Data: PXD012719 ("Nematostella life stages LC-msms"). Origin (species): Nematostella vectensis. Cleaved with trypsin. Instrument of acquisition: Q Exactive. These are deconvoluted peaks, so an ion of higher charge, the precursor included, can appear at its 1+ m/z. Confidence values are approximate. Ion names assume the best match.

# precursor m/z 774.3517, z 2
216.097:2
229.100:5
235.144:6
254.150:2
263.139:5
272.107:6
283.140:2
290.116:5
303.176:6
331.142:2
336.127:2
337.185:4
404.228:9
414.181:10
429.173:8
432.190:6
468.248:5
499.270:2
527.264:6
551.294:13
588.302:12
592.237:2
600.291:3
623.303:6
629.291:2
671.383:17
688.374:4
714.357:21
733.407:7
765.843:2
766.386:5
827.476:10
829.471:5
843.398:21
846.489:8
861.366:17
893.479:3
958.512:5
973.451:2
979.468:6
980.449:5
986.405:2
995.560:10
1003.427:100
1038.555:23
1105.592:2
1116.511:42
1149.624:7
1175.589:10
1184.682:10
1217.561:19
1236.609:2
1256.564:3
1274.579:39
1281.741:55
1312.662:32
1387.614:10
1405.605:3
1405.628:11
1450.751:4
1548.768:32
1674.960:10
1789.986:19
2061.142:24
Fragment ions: y2 +QR = 303.176; y3 +T = 404.228; y4 +F = 551.294; y5 +Y = 714.357; y6 +E = 843.398; y7 +C(cam) = 1003.427; y8 +I = 1116.511; y9 +T = 1217.561; y10 +G = 1274.579; y11 +M = 1405.628; b4 = 331.142; b5 +T = 432.190; y7-NH3 = 986.405; y10-H2O = 1256.564; y11-H2O = 1387.614; b5-H2O = 414.181; b6-H2O = 527.264; prec-NH3²⁺ = 765.843; internal MGT-H2O = 272.107; internal MGT = 290.116
Peptide candidates:
1. AAMGTIC(cam)EYFTQR [very strong, 99%]
Elemental formula: C66H102N18O21S2
Calculated mass: 1546.6908 Da
Cleavages seen: 10 of 12
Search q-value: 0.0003
Source protein: Mini-chromosome maintenance complex-binding protein (NEMVEDRAFT_v1g160748, A7RN02)
Protein positions: 26-38
Protein's organism: Nematostella vectensis
Observed mass: 1546.689 Da